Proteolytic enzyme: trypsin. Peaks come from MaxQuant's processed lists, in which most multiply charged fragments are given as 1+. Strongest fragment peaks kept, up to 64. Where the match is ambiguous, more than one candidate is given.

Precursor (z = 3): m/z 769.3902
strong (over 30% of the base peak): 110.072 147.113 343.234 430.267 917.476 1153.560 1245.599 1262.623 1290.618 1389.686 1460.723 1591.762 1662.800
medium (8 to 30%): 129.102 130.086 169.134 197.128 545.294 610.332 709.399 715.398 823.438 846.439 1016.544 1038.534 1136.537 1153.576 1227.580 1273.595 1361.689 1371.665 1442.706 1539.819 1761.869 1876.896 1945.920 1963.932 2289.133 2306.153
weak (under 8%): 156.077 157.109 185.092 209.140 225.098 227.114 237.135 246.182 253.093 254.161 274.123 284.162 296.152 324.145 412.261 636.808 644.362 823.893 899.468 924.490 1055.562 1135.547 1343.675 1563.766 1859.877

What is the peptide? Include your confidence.
RPLNEVNTNDHVAMAVDSPVK
Confidence in the match: 0.99
Lower-ranked matches: none found

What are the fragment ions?
y1 = 147.113, y2 = 246.182, y3 = 343.234, y4 = 430.267, y5 = 545.294, y6 = 644.362, y7 = 715.398, y8 = 846.439, y9 = 917.476, y10 = 1016.544, b2 = 254.161, b5 = 610.332, b6 = 709.399, b7 = 823.438, b8 = 924.490, b9 = 1038.534, b10 = 1153.560, b11 = 1290.618, b12 = 1389.686, b13 = 1460.723, b14 = 1591.762, b15 = 1662.800, b16 = 1761.869, b17 = 1876.896, b18 = 1963.932, y1-H2O = 129.102, y1-NH3 = 130.086, y9-H2O = 899.468, b2-NH3 = 237.135, b10-H2O = 1135.547, b10-NH3 = 1136.537, b11-NH3 = 1273.595, b11-H2O^2 = 636.808, b12-H2O = 1371.665, b13-H2O = 1442.706, b17-NH3 = 1859.877, b18-H2O = 1945.920, a11 = 1262.623, a12 = 1361.689, a14 = 1563.766, precursor^2 = 1153.576, precursor = 2306.153, PV-CO internal = 169.134, SP internal = 185.092, PV internal = 197.128, DH-CO internal = 225.098, DH internal = 253.093, AMA internal = 274.123, SPV internal = 284.162, imm. H = 110.072

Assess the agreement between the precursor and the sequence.
Error +0.1 ppm vs. calculated m/z 769.3901.

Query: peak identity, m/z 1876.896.
It is b17 at m/z 1876.896: the first 17 residues (RPLNEVNTNDHVAMAVD), charge 1+.

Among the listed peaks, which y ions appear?
y1, y2, y3, y4, y5, y6, y7, y8, y9 and y10.